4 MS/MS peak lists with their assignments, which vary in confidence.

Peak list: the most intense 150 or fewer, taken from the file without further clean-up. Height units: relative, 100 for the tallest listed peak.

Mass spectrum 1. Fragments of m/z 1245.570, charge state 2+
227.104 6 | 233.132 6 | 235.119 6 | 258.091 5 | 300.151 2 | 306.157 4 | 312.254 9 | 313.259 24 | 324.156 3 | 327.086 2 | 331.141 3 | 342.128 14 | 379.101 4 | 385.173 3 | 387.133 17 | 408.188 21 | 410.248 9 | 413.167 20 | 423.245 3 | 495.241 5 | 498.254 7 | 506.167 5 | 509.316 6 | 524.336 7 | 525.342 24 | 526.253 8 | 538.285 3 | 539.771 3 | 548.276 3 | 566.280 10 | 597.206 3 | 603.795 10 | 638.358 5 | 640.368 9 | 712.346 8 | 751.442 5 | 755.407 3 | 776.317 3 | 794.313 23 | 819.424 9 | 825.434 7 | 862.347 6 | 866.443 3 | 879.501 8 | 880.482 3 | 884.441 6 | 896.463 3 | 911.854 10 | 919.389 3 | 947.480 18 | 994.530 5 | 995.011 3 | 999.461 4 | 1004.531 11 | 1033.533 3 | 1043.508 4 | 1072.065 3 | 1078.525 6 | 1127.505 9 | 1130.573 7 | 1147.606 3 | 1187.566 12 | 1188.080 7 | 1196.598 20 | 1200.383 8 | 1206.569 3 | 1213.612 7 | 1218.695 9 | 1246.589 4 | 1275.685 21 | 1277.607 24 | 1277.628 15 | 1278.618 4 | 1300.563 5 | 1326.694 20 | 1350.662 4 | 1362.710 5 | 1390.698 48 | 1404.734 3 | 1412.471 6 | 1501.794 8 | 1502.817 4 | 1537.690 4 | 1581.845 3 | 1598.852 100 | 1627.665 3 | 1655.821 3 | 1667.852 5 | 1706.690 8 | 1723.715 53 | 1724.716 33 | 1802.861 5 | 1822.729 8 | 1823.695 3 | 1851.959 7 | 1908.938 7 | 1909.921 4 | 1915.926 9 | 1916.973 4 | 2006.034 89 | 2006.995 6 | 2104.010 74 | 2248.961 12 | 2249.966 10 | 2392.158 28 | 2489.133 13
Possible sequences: {"C(cam)PEPPSGS(ph)PPEGPEIQLEVTQR(+6)": "strong", "C(cam)PEPPS(ph)GSPPEGPEIQLEVTQR(+6)": "very weak"}
Same sequence; the site is what is uncertain.
Fragment annotation (first sequence): 258.091 [b2] | 324.156 [int(PEP)] | 387.133 [b3] | 410.248 [y3] | 413.167 [int(EGPE)] | 506.167 [int(PPSGS(ph))] | 509.316 [y4] | 638.358 [y5] | 751.442 [y6] | 794.313 [b8-H3PO4] | 879.501 [y7] | 1043.508 [y19-H2O++] | 1196.598 [p-H3PO4++] | 1218.695 [y10] | 1404.734 [y12] | 1501.794 [y13] | 1598.852 [y14] | 1667.852 [y15-H3PO4] | 2006.034 [y19-H3PO4] | 2104.010 [y19]

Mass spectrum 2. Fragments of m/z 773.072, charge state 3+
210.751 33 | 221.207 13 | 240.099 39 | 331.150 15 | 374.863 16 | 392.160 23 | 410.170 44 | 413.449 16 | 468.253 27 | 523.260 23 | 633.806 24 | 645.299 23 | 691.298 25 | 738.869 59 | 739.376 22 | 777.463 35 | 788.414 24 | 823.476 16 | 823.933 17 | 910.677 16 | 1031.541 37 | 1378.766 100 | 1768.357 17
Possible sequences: {"QQSTLIAVPLHGQS(ph)PLVTGER(+6)": "strong"}
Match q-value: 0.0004
Fragment annotation: 240.099 [b2-NH3] | 468.253 [y4] | 633.806 [y11++] | 738.869 [y13++] | 739.376 [y13++ isotope] | 777.463 [y7] | 788.414 [y14++] | 823.476 [b8-H2O] | 823.933 [y15++] | 1031.541 [y10-H3PO4] | 1378.766 [y13-H3PO4]

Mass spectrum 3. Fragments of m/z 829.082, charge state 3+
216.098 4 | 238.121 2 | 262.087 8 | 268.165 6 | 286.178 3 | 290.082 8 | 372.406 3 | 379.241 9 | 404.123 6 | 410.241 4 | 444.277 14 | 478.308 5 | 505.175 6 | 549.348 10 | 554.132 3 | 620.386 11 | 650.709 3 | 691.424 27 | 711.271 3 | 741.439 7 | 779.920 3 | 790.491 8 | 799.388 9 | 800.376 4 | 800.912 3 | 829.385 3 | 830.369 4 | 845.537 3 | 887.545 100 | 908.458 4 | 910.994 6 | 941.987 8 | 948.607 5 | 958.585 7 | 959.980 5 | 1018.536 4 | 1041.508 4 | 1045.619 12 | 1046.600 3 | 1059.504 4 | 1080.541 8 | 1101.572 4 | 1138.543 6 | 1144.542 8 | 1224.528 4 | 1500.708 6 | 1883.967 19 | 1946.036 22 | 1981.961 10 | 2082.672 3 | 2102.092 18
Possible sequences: {"SVVSS(ph)PR(+6)PPEC(cam)SASAPVAAAVPTR(+6)": "moderate", "SVVS(ph)SPR(+6)PPEC(cam)SASAPVAAAVPTR(+6)": "very weak"}
Same sequence; the site is what is uncertain.
Fragment annotation (first sequence): 262.087 [int(EC(cam)-CO)] | 268.165 [b3-H2O] | 286.178 [b3] | 290.082 [int(EC(cam))] | 379.241 [y3] | 410.241 [int(PVAAA)] | 444.277 [y9++] | 478.308 [y4] | 549.348 [y5] | 620.386 [y6] | 691.424 [y7] | 790.491 [y8] | 799.388 [b7] | 887.545 [y9] | 958.585 [y10] | 1045.619 [y11] | 1144.542 [b23-NH3++] | 1946.036 [y19] | 2102.092 [y21-H3PO4]

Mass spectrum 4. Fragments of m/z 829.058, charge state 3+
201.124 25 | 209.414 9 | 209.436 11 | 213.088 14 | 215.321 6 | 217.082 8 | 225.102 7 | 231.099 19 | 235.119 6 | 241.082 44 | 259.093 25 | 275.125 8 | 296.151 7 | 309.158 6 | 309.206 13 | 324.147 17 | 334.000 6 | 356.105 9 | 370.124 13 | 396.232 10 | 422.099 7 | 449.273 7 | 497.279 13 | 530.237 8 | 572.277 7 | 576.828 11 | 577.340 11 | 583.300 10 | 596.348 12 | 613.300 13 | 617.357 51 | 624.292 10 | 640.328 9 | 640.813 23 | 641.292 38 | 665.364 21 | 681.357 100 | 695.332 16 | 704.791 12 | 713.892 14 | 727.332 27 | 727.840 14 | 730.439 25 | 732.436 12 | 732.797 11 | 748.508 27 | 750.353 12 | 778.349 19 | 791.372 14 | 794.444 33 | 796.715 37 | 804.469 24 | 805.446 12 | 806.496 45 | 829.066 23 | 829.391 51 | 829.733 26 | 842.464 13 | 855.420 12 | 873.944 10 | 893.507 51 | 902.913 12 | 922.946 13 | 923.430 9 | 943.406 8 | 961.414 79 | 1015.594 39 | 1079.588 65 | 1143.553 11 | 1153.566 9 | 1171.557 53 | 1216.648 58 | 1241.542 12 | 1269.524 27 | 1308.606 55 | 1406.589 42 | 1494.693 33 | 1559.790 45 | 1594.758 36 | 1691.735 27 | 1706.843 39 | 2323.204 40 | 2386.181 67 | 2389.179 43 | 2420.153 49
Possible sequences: {"LSSESHHGGS(ph)PIHWVLPAGM(ox)SAK(+4)": "very strong"}
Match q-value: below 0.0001
Fragment annotation: 201.124 [b2] | 217.082 [int(SE)] | 275.125 [int(HH)] | 296.151 [int(HW-CO)] | 309.206 [y3] | 324.147 [int(HW)] | 617.357 [y7-CH4SO] | 641.292 [b6] | 665.364 [y12++] | 681.357 [y7] | 713.892 [y13++] | 730.439 [y8-CH4SO] | 750.353 [a7] | 778.349 [b7] | 794.444 [y8] | 829.066 [p+++] | 893.507 [y9] | 902.913 [b16++] | 922.946 [y17++] | 961.414 [b10-H3PO4] | 1015.594 [y10-CH4SO] | 1079.588 [y10] | 1171.557 [b12-H3PO4] | 1216.648 [y11] | 1269.524 [b12] | 1308.606 [b13-H3PO4] | 1406.589 [b13] | 1494.693 [b14-H3PO4] | 1691.735 [b15] | 1706.843 [b16-H3PO4]

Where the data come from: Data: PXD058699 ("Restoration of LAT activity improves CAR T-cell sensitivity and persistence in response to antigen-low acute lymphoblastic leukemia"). The sample under study is from Homo sapiens. Peptides were generated by digestion with trypsin. Spectra were acquired on Q Exactive HF-X. Charge deconvolution was applied to those fragments whose charge was readable.